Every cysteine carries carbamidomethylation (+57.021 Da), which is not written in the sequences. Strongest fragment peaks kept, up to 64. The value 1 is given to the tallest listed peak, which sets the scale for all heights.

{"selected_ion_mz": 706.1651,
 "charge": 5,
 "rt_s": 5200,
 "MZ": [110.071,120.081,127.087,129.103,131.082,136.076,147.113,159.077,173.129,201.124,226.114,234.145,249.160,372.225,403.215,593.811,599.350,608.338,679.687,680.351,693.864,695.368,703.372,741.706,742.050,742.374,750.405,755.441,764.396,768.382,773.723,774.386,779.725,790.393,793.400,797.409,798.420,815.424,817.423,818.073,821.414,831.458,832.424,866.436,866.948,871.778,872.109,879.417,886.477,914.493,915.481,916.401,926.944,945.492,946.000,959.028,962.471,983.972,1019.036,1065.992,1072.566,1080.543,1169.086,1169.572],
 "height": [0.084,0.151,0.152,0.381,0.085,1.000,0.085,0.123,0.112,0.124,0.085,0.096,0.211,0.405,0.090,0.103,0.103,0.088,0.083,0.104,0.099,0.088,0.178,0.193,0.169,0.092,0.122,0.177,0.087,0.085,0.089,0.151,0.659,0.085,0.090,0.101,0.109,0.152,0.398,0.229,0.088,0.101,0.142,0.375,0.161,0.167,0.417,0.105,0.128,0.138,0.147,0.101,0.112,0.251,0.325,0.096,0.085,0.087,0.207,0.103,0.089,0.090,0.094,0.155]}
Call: ASLSK(+43.01)LGDVYINDAFGTAHRAHSSMVGVNLPQK, 30%; or another sequence or form, 70%
Neutral mass: 3525.789 Da
Explained peaks: 136.076 [immonium Y] | 779.725 [y22^3] | 872.109 [y24^3 M+1] | 372.225 [y3] | 817.423 [y23^3] | 129.103 [y1-18] | 946.000 [y18^2 M+1] | 945.492 [y18^2] | 1019.036 [y19^2] | 741.706 [y21^3] | 703.372 [y20^3] | 755.441 [y7] | 871.778 [y24^3] | 815.424 [b8] | 120.081 [immonium F] | 914.493 [b9] | 201.124 [int. SL] | 159.077 [b2] | 173.129 [int. SL-28] | 599.350 [y5] | 797.409 [b8-18] | 1169.086 [y22^2] | 1080.543 [b20^2] | 1072.566 [y10] | 147.113 [y1] | 131.082 [a2] | 110.071 [immonium H] | 679.687 [y19^3]

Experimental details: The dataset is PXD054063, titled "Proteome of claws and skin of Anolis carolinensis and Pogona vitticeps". Species listed for the study: Anolis carolinensis and Pogona vitticeps. Recorded for this sample: material: back skin. Proteins were proteolysed with trypsin. Fragmentation by HCD; spectra measured on Orbitrap Exploris 480.